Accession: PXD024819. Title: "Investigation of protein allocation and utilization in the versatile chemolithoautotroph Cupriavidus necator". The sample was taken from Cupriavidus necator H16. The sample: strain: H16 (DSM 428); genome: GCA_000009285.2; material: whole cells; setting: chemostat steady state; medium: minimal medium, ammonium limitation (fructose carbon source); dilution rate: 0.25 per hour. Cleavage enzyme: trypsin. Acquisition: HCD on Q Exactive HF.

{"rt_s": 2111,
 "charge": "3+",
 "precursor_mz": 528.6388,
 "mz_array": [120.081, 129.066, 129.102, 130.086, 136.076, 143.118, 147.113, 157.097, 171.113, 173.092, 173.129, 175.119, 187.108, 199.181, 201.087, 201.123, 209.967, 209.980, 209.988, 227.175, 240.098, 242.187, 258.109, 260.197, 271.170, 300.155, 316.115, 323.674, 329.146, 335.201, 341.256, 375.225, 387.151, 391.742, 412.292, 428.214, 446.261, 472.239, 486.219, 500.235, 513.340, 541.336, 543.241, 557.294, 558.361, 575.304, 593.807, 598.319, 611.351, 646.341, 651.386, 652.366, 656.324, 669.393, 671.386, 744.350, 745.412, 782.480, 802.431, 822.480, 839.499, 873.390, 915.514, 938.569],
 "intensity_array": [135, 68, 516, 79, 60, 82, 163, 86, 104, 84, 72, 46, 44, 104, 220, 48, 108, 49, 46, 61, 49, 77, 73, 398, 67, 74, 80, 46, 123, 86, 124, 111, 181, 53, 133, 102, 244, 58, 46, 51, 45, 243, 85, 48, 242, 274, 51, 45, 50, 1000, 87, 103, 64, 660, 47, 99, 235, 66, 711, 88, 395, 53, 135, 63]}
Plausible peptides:
1. KIVAEQLGVAEADIK: 99%
Precursor mass error: +1.0 ppm | Matched intensity: 81% | Bonds covered: 13 of 14 | Taxon: Cupriavidus necator | Neutral mass: 1582.895 Da
Annotated peaks: [(129.102, "y1-H2O"), (130.086, "y1-NH3"), (143.118, "VA-CO internal"), (147.113, "y1"), (157.097, "GV internal"), (171.113, "VA internal"), (173.092, "AE-CO internal"), (201.087, "AE internal"), (240.098, "EQ-H2O internal"), (242.187, "b2"), (258.109, "EQ internal"), (260.197, "y2"), (271.170, "b5++"), (300.155, "VAE internal"), (316.115, "EAD internal"), (323.674, "y6++"), (329.146, "AEQ internal"), (335.201, "b6++"), (341.256, "b3"), (375.225, "y3"), (387.151, "AEAD internal"), (391.742, "b7++"), (412.292, "b4"), (428.214, "VAEQ internal"), (446.261, "y4"), (513.340, "a5"), (541.336, "b5"), (557.294, "y5-H2O"), (575.304, "y5"), (646.341, "y6"), (651.386, "b6-H2O"), (652.366, "b6-NH3"), (669.393, "b6"), (745.412, "y7"), (782.480, "b7"), (802.431, "y8"), (822.480, "b8-NH3"), (839.499, "b8"), (915.514, "y9"), (938.569, "b9")]